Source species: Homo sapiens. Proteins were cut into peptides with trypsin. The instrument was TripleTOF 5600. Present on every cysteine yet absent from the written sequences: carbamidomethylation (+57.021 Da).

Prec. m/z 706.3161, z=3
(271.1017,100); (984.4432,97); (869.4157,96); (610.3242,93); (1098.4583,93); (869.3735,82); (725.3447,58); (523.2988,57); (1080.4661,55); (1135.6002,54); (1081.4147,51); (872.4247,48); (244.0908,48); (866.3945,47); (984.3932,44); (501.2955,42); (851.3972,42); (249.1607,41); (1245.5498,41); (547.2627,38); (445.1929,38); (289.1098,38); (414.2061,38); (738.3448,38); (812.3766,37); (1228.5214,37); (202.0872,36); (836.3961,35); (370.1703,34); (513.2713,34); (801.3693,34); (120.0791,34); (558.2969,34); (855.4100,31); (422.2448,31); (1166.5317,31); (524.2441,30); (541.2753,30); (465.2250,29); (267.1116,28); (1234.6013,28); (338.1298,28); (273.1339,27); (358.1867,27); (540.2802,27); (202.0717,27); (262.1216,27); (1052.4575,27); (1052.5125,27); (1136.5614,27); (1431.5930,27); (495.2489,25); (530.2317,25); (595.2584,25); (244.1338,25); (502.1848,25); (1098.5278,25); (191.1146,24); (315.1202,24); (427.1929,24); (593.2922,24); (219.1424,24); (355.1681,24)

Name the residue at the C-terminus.
Lysine, written K.

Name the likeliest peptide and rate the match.
* SNSVGIQDAFNDGSDSTFQK, confident, 99%

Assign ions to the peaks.
imm F = 120.0791, b2 = 202.0872, internal-FN = 262.1216, b3-H2O = 271.1017, b3 = 289.1098, b4-H2O = 370.1703, y3 = 422.2448, b5-H2O = 427.1929, y4 = 523.2988, b6-H2O = 540.2802, b6-NH3 = 541.2753, b6 = 558.2969, y5-NH3 = 593.2922, y5 = 610.3242, y6 = 725.3447, b8 = 801.3693, y7 = 812.3766, y8-H2O = 851.3972, y8 = 869.4157, b9 = 872.4247, y9 = 984.4432, y10-H2O = 1080.4661, y10 = 1098.4583, y11-NH3 = 1228.5214, y11 = 1245.5498, y13 = 1431.5930

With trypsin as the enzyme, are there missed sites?
No site was missed.

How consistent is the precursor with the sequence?
That is an error of -3.8 ppm, since the calculated m/z is 706.3188.

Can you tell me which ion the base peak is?
At m/z 271.1017: b3-H2O, corresponding to the first 3 residues (SNS), charge 1+ after loss of water.